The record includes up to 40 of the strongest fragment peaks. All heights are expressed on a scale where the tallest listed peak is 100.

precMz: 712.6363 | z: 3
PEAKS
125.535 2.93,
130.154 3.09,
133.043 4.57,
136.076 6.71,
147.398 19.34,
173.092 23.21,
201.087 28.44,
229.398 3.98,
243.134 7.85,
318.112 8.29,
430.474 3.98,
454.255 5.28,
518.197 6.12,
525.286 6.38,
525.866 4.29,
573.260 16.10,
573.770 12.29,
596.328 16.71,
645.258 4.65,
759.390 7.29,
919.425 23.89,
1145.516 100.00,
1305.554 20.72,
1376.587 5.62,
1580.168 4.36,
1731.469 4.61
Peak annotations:
- 454.255: y4
- 525.286: y5
- 596.328: y6
- 759.390: y7
- 919.425: y8
- 1145.516: y10
- 573.260: y10(2+)
- 1305.554: y11
- 1376.587: y12
- 201.087: b2
- 518.197: b5
- 173.092: a2
- 243.134: int(EI)
- 318.112: int(EMG)
- 133.043: imm(C(cam))
- 136.076: imm(Y)
Sequence: AEMGEIEAC[+57.0215]PEC[+57.0215]YAAAHAR
Conf.: near certain
Calculated mass: 2134.8870 Da
Intensity explained: 82%
Bond coverage: 10 of 18
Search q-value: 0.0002
Protein match: Uncharacterized protein LOC113493035 (LOC113493035, A0A7E5VE98)
Order taken from the database: A1-E2, M3-E5, I6-E7, P10-E11, A16-R19

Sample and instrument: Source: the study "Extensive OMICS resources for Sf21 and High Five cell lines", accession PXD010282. The study covers Spodoptera frugiperda and Trichoplusia ni. Conditions of this sample: strain: High Five; material: cells; extract: tryptic peptides, high pH reversed-phase prefractionated; method: MaxQuant Andromeda peak list, HCD FTMS. Protease for the digest: trypsin. Fragments with a clear isotope pattern were recalculated as singly charged ions.